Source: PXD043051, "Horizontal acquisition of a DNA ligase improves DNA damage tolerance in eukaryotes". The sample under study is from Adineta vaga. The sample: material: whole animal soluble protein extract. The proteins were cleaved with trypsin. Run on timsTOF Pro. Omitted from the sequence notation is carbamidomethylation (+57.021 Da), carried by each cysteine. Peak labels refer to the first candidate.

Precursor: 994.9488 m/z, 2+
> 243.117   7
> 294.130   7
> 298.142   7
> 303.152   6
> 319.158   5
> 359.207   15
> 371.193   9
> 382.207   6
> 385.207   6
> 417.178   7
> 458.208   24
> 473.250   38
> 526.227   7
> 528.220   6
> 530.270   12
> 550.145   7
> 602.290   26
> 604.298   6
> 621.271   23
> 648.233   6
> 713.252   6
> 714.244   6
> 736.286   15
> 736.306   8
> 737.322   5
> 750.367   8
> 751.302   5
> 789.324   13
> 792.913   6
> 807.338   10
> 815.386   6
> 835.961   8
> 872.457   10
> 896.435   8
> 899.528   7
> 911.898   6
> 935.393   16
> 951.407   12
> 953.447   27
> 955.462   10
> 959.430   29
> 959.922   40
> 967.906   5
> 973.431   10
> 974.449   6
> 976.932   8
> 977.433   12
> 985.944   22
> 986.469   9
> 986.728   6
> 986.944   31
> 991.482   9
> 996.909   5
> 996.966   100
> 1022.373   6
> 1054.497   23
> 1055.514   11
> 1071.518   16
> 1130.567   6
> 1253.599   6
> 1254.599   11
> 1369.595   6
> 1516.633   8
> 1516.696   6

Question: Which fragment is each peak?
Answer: [(359.21, "y3 +PSR"), (473.25, "y4 +N"), (602.29, "y5 +E"), (896.44, "y7 +FF"), (953.45, "y8 +G"), (1054.50, "y9 +T"), (1253.60, "y11 +AQ"), (959.43, "y17++"), (458.21, "b5"), (621.27, "b6 +Y"), (736.31, "b7 +D"), (807.34, "b8 +A"), (935.39, "b9 +Q"), (1516.63, "b14"), (789.32, "b8-H2O"), (1369.60, "b13-H2O"), (985.94, "precursor-H2O++")]

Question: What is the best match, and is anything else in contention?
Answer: APMGTYDAQTGFFENPSR
Probability correct: 0.99
Other candidates: none